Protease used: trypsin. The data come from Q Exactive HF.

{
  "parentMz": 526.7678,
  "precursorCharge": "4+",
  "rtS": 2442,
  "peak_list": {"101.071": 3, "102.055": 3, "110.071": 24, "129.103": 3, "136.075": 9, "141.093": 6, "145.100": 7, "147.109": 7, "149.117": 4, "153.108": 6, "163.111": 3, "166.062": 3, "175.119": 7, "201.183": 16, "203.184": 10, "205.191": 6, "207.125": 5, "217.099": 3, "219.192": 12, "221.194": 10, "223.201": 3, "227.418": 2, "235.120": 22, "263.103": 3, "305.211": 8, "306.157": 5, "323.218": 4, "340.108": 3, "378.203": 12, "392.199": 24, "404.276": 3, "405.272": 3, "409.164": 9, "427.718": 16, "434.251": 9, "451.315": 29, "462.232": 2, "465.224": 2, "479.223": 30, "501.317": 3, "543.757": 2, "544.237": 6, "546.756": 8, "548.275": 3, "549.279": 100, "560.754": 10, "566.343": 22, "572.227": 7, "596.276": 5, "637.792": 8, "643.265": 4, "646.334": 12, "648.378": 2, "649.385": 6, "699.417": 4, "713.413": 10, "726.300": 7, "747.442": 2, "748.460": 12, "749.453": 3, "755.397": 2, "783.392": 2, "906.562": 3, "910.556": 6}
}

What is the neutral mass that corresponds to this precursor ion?
2103.042 Da; that is (m/z − 1.00728) times 4.

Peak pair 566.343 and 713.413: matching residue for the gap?
Gap 147.070: phenylalanine (F), residue mass 147.068.

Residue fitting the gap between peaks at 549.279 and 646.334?
The spacing comes out at 97.055. That corresponds to proline (P), residue mass 97.053.

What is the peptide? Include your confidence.
[iTRAQ8plex]-EDPHACYATVFDK[iTRAQ8plex]
Match confidence: 99%
Lower-ranked matches: n/a

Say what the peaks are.
102.06 [Imm-E] | 110.07 [Imm-H] | 136.08 [Imm-Y] | 207.13 [internal-PH-CO] | 235.12 [internal-PH] | 263.10 [internal-FD] | 305.21 [intact tag] | 306.16 [internal-PHA] | 392.20 [b4++] | 409.16 [internal-PHAC] | 427.72 [b5++] | 434.25 [b1] | 451.32 [y1] | 479.22 [b6++] | 549.28 [b2] | 560.75 [b7++] | 566.34 [y2] | 572.23 [internal-PHACY] | 596.28 [b8++] | 637.79 [b9-H2O++] | 643.27 [internal-PHACYA] | 646.33 [b3] | 713.41 [y3] | 755.40 [a4] | 783.39 [b4]

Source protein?
Albumin (B3VHM9), residues 363 to 375; the same sequence is also encoded elsewhere (other genes: 1).

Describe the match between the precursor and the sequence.
The theoretical value, m/z 526.7712, yields a relative error of -6.4 ppm.

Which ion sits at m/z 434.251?
m/z 434.251, ion b1, the first residue (E), charge 1+.